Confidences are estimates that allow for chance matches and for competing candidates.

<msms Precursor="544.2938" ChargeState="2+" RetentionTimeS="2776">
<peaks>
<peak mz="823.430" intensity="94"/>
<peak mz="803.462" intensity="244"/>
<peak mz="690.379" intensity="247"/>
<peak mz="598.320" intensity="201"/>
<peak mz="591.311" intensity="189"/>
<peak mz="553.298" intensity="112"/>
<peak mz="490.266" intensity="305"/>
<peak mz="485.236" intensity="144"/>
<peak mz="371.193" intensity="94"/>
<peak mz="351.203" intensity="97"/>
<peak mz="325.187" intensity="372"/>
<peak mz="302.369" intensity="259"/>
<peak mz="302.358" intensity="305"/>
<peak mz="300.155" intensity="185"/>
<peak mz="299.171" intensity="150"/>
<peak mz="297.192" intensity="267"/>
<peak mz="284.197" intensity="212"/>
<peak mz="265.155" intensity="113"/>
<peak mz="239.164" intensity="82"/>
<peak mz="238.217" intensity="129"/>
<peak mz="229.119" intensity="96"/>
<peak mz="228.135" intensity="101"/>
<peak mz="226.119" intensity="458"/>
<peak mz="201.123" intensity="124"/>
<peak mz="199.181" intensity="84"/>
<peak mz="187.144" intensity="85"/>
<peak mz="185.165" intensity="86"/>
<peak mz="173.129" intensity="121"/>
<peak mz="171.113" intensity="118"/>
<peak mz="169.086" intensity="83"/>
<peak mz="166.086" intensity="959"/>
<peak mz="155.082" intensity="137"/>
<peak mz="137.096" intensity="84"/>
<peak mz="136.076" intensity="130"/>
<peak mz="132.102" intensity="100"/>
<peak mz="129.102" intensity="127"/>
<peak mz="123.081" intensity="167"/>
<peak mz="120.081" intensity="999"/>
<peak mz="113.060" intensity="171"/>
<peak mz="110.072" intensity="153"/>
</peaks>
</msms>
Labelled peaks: 166.086 y1 +F, 265.155 y2 +V, 490.266 y5 +PGA, 300.155 b3 +ADL, 371.193 b4 +A, 485.236 b5 +N, 598.320 b6 +I, 823.430 b9 +PGA, 226.119 internal PGA, 228.135 internal GAV, 299.171 internal LAN, 325.187 internal NIP, 120.081 imm. F
Peptide call: ADLANIPGAVF
Estimated confidence: high
Calculated mass: 1086.5710 Da
Mass error: +1.9 ppm
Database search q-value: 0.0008
Observed mass: 1086.573 Da
Termini: one end was not made by the enzyme

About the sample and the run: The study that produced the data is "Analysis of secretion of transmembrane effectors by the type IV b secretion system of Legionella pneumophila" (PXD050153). Sample origin: Legionella pneumophila. The study asks how transmembrane-domain effectors of Legionella pneumophila are secreted by the type IVb (Dot/Icm) secretion system. Bacterial crude membranes were separated on a sucrose density gradient into 12 fractions, and fractions were analysed by in-gel digestion and LC-MS/MS to profile effector localisation. Some inner membrane samples were urea-extracted before analysis. Peptides were generated by digestion with trypsin. Instrument: Q Exactive; fragmentation: HCD.